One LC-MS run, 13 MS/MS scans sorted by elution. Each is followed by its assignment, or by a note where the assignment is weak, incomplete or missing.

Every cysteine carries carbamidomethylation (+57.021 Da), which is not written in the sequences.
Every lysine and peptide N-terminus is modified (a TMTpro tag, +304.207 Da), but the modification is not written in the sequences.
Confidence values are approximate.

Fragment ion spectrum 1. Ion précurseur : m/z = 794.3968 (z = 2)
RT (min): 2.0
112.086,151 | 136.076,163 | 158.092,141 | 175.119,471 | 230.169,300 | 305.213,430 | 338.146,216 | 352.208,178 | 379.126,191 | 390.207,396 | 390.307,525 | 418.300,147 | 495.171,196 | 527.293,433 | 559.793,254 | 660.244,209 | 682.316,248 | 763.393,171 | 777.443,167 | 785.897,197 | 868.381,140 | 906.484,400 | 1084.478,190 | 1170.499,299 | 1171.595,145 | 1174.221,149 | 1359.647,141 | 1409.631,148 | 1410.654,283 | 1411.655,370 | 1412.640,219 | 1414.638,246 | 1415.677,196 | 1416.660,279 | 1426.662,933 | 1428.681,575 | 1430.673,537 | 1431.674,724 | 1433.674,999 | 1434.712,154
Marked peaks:
m/z 175.12: y1 +R
m/z 390.21: y3 +SQ
m/z 682.32: y5 +YE
m/z 868.38: y7 +GE
m/z 1170.50: y10 +SNT
m/z 418.30: b1 +L
m/z 777.44: b5
m/z 906.48: b6 +E
m/z 158.09: y1-NH3
m/z 390.31: a1
m/z 112.09: immonium R-NH3
m/z 136.08: immonium Y
m/z 305.21: tag ion
Likeliest peptide: LSNTGEYESQR
P(correct): 0.99
Modified residues: only the fixed ones
Precursor mass error: -4.4 ppm
Intensity explained: 30%
Backbone bonds with an ion: 6 of 10
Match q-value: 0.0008

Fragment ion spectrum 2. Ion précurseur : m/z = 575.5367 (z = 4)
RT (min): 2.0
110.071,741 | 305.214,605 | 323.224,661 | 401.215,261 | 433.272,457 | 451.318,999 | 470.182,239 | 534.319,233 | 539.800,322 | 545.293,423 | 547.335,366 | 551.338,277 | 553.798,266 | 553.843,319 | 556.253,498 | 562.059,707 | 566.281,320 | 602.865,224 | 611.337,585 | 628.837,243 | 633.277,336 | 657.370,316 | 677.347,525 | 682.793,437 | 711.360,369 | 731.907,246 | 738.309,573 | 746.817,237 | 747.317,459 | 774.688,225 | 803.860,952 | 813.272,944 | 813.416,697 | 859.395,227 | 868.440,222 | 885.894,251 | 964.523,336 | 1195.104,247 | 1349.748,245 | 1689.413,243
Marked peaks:
m/z 451.32: y1 +K
m/z 433.27: b1 +Q
m/z 677.35: b3 +ED
m/z 682.79: b9^2
m/z 747.32: b10^2 +E
m/z 803.86: b11^2 +I
m/z 545.29: b2-NH3
m/z 738.31: b10-H2O^2
m/z 534.32: a2
m/z 470.18: internal-CTHA
m/z 110.07: immonium H
m/z 305.21: tag ion
Likeliest peptide: QEDSMCTHAEINQK
P(correct): 0.90
Modified residues: only the fixed ones
Precursor mass error: -2.3 ppm
Intensity explained: 39%
Backbone bonds with an ion: 6 of 13
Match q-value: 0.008

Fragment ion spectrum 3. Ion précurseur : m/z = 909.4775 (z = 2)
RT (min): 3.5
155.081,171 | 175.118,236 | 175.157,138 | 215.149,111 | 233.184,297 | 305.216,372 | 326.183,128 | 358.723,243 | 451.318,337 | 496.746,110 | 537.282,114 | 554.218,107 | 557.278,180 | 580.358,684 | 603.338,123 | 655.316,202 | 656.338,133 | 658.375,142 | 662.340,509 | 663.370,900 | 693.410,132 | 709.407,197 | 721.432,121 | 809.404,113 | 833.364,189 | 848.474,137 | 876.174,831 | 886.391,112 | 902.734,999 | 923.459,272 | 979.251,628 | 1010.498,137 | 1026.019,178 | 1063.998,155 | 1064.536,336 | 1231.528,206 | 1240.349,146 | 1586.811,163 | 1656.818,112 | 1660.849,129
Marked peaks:
m/z 451.32: y1 +K
m/z 580.36: y2 +E
m/z 709.41: y3 +E
m/z 662.34: b3 +QND
m/z 809.40: b4 +F
m/z 923.46: b5 +N
m/z 1010.50: b6 +S
m/z 305.22: tag ion
Likeliest peptide: QNDFNSVEEK
P(correct): 0.99
Modified residues: only the fixed ones
Precursor mass error: -2.6 ppm
Intensity explained: 25%
Backbone bonds with an ion: 7 of 9
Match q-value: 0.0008

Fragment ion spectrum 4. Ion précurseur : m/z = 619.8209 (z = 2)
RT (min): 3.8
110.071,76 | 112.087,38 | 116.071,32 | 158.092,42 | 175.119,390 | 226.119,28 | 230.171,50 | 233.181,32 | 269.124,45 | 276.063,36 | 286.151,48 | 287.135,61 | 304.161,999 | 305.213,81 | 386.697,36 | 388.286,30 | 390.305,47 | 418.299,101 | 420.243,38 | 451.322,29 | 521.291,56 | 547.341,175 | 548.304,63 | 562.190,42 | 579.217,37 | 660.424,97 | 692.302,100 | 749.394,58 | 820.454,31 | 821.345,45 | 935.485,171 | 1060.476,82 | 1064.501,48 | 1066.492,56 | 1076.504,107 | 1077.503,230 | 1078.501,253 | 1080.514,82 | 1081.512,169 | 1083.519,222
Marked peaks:
m/z 175.12: y1 +R
m/z 304.16: y2 +E
m/z 579.22: y4 +CD
m/z 692.30: y5 +L
m/z 821.35: y6 +E
m/z 418.30: b1 +L
m/z 547.34: b2 +E
m/z 660.42: b3 +L
m/z 820.45: b4 +C
m/z 935.49: b5 +D
m/z 158.09: y1-NH3
m/z 286.15: y2-H2O
m/z 287.14: y2-NH3
m/z 562.19: y4-NH3
m/z 390.31: a1
m/z 276.06: internal-CD
m/z 112.09: immonium R-NH3
m/z 305.21: tag ion
Likeliest peptide: LELCDER
P(correct): 0.99
Modified residues: only the fixed ones
Precursor mass error: -2.0 ppm
Intensity explained: 58%
Backbone bonds with an ion: 6 of 6
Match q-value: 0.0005

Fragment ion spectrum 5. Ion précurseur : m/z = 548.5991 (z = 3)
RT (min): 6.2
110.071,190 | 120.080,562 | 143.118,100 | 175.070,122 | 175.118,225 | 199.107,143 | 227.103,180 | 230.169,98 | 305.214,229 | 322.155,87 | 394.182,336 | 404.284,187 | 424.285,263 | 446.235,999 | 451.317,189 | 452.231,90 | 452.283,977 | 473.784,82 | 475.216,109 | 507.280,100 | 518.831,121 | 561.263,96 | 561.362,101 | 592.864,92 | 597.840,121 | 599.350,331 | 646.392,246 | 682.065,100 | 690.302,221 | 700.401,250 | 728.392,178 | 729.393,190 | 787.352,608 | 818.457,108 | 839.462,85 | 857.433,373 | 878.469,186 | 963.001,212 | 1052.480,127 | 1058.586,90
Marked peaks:
m/z 175.12: y1 +R
m/z 446.24: y4 +PSS
m/z 561.26: y5 +D
m/z 690.30: y6 +E
m/z 787.35: y7 +P
m/z 394.18: y7^2
m/z 452.28: b1 +F
m/z 599.35: b2 +F
m/z 728.39: b3 +E
m/z 857.43: b4 +E
m/z 424.29: a1
m/z 700.40: a3
m/z 175.07: internal-SS
m/z 199.11: internal-EP-CO
m/z 227.10: internal-EP
m/z 120.08: immonium F
m/z 305.21: tag ion
Likeliest peptide: FFEEPEDPSSR
P(correct): 0.99
Modified residues: only the fixed ones
Precursor mass error: -2.7 ppm
Intensity explained: 67%
Backbone bonds with an ion: 8 of 10
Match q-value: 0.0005

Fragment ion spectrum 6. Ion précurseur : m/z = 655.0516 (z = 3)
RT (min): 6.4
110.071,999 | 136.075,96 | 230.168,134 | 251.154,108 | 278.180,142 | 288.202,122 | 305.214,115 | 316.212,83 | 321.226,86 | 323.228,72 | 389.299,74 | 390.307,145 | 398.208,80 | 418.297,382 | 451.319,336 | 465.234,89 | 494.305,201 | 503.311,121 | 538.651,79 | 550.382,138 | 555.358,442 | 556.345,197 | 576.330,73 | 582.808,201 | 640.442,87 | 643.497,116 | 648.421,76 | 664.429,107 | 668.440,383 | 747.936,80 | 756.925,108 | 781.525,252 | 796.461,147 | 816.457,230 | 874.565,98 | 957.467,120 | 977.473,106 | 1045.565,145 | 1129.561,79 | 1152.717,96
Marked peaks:
m/z 451.32: y1 +K
m/z 550.38: y2 +V
m/z 664.43: y3 +N
m/z 1045.57: y6 +SYM
m/z 418.30: b1 +L
m/z 555.36: b2 +H
m/z 278.18: b2^2
m/z 668.44: b3 +L
m/z 781.53: b4 +L
m/z 503.31: b6^2 +HS
m/z 582.81: y7-H2O^2
m/z 494.31: b6-H2O^2
m/z 390.31: a1
m/z 640.44: a3
m/z 110.07: immonium H
m/z 136.08: immonium Y
m/z 305.21: tag ion
Likeliest peptide: LHLLHSYMNVK
P(correct): 0.99
Modified residues: only the fixed ones
Precursor mass error: -2.1 ppm
Intensity explained: 64%
Backbone bonds with an ion: 9 of 10
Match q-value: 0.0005

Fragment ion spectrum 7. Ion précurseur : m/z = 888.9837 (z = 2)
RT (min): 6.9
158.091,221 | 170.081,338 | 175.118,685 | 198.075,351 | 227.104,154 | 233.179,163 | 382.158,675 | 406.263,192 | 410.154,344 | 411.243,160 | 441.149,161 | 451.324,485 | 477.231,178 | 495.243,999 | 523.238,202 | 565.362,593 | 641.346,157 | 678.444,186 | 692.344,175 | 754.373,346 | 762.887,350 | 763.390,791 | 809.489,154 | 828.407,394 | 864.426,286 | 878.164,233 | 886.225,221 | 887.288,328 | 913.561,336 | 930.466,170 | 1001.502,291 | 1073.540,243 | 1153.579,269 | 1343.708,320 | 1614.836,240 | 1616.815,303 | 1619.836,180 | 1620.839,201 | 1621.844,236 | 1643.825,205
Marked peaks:
m/z 175.12: y1 +R
m/z 913.56: y8
m/z 1343.71: y12
m/z 864.43: b5
m/z 158.09: y1-NH3
m/z 406.26: a1
Likeliest peptide: ETAEEPLSIQSLR
P(correct): 0.90
Modified residues: only the fixed ones
Precursor mass error: -3.5 ppm
Intensity explained: 16%
Backbone bonds with an ion: 3 of 12
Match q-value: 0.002

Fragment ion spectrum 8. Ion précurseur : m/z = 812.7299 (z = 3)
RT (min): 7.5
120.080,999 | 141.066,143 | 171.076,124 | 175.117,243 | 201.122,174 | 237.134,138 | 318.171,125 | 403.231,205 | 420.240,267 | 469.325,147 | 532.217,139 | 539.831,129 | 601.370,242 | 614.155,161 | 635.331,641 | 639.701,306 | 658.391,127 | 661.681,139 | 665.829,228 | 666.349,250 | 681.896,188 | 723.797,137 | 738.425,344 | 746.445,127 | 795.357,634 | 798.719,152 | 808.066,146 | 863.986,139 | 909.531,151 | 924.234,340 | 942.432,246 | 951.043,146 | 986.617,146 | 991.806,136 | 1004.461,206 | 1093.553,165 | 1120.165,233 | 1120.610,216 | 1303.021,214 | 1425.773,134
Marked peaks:
m/z 175.12: y1 +R
m/z 403.23: y3 +LD
m/z 601.37: y5 +VV
m/z 738.43: y6 +H
m/z 1120.61: y10
m/z 420.24: b1 +D
m/z 635.33: b4 +SGA
m/z 795.36: b5 +C
m/z 942.43: b6 +F
m/z 237.13: internal-VH
m/z 120.08: immonium F
Likeliest peptide: DSGACFSASEPDAVHVVLDR
P(correct): 0.90
Modified residues: only the fixed ones
Precursor mass error: -1.4 ppm
Intensity explained: 46%
Backbone bonds with an ion: 9 of 19
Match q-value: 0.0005

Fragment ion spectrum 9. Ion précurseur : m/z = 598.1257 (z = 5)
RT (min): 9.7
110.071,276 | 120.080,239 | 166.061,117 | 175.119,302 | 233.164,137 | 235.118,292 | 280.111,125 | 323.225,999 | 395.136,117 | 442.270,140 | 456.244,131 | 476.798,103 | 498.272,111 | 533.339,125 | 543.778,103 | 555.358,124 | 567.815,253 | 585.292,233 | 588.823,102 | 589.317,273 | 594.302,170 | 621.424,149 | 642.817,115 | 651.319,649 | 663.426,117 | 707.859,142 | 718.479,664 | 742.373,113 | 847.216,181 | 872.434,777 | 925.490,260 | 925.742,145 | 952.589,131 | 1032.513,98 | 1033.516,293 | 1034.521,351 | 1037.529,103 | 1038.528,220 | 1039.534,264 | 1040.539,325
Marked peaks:
m/z 621.42: y3 +GLK
m/z 718.48: y4 +P
m/z 952.59: y6 +PH
m/z 476.80: y6^2
m/z 533.34: y7^2 +L
m/z 663.43: y9^2 +FL
m/z 442.27: b1 +H
m/z 555.36: b2 +I
m/z 543.78: b6^2
m/z 594.30: b7^2 +T
m/z 651.32: b8^2 +N
m/z 707.86: b9^2 +I
m/z 585.29: b7-H2O^2
m/z 642.82: b8-NH3^2
m/z 742.37: b10-H2O^2
m/z 395.14: internal-SCF
m/z 110.07: immonium H
m/z 120.08: immonium F
Likeliest peptide: HIHSCFTNISCFLLPHPGLK
P(correct): 0.99
Modified residues: only the fixed ones
Precursor mass error: -1.5 ppm
Intensity explained: 39%
Backbone bonds with an ion: 11 of 19
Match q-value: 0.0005

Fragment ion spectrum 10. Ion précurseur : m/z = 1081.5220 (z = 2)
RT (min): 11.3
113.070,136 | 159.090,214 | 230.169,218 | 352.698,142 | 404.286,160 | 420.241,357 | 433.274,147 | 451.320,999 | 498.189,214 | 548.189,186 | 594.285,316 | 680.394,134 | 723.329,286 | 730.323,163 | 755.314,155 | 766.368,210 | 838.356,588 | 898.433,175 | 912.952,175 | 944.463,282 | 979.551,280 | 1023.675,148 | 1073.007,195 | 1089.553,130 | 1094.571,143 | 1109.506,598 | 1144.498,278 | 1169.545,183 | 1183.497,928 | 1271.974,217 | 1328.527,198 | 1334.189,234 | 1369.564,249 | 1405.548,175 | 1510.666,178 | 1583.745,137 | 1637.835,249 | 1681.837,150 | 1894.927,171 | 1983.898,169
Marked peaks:
m/z 451.32: y1 +K
m/z 680.39: y3 +ND
m/z 979.55: y5 +WI
m/z 1094.57: y6 +D
m/z 594.29: b2 +EC
m/z 723.33: b3 +E
m/z 838.36: b4 +D
m/z 1183.50: b7 +VMD
m/z 1369.56: b8 +W
m/z 1073.01: parent-NH3^2
m/z 159.09: immonium W
Likeliest peptide: ECEDVMDWINDK
P(correct): 0.99
Modified residues: only the fixed ones
Precursor mass error: -1.0 ppm
Intensity explained: 42%
Backbone bonds with an ion: 8 of 11
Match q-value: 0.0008

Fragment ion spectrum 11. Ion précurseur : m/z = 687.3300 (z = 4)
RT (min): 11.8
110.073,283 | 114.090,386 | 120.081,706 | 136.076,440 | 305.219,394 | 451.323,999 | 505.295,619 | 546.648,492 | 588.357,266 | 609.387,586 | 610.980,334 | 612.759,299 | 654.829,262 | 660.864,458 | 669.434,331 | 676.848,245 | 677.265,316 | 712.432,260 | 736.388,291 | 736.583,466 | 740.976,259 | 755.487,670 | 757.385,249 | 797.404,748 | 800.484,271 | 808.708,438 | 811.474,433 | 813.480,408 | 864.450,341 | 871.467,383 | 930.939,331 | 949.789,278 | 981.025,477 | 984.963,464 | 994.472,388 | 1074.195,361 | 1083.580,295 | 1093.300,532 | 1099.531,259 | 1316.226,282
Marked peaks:
m/z 451.32: y1 +K
m/z 609.39: y3 +SA
m/z 505.30: b2 +AE
m/z 797.40: b4 +YE
m/z 120.08: immonium F
m/z 136.08: immonium Y
Likeliest peptide: AEYEFDSPYWDDISDSAK
P(correct): 0.60

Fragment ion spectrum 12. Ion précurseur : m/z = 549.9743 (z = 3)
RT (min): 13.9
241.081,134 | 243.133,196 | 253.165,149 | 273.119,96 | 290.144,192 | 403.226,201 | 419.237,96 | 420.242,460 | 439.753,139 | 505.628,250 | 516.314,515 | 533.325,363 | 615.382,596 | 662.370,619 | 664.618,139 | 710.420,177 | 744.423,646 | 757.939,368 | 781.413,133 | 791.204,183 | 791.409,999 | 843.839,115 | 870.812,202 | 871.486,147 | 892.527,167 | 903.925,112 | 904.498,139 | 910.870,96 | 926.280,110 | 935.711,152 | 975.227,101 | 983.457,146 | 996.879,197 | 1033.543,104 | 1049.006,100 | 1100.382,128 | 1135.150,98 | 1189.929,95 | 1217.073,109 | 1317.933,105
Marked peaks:
m/z 290.14: y2 +RD
m/z 403.23: y3 +L
m/z 516.31: y4 +I
m/z 615.38: y5 +V
m/z 744.42: y6 +E
m/z 420.24: b1 +D
m/z 533.33: b2 +L
m/z 662.37: b3 +E
m/z 791.41: b4 +E
m/z 904.50: b5 +L
m/z 1033.54: b6 +E
m/z 757.94: b10^2
m/z 273.12: y2-NH3
m/z 243.13: internal-LE
Likeliest peptide: DLEELEVILRD
P(correct): 0.99
Modified residues: only the fixed ones
Precursor mass error: -2.5 ppm
Intensity explained: 61%
Backbone bonds with an ion: 10 of 10
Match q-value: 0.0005

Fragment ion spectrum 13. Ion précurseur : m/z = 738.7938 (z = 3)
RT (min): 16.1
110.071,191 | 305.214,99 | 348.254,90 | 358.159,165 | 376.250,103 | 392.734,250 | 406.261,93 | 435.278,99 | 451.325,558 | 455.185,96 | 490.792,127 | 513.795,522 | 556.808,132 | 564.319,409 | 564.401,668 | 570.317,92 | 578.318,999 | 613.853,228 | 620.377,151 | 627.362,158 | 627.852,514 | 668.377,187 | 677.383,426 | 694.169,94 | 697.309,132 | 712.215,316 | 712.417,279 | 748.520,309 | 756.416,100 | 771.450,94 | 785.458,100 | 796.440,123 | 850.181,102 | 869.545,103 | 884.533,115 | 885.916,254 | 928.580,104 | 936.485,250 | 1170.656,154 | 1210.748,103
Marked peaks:
m/z 564.40: y2 +LK
m/z 748.52: y4 +AL
m/z 376.25: b1 +A
m/z 392.73: b5^2
m/z 513.80: b7^2 +LE
m/z 578.32: b8^2 +E
m/z 627.85: b9^2 +V
m/z 677.38: b10^2 +V
m/z 668.38: b10-H2O^2
m/z 348.25: a1
m/z 358.16: internal-EEV
m/z 110.07: immonium H
m/z 305.21: tag ion
Likeliest peptide: ALTGHLEEVVLALLK
P(correct): 0.99
Modified residues: only the fixed ones
Precursor mass error: -2.2 ppm
Intensity explained: 50%
Backbone bonds with an ion: 8 of 14
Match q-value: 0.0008

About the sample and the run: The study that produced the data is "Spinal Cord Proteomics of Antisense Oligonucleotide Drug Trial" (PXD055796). The sample was sourced from Homo sapiens. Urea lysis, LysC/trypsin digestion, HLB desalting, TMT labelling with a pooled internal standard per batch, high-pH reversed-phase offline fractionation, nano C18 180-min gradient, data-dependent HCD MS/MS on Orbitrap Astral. The sample: run type: fraction series; material: spinal cord tissue; extract: high-pH reversed-phase peptide fraction; fraction: 49. Enzymatic digestion was performed using trypsin. The fragmentation method was HCD, and the measurements were made on Orbitrap Astral.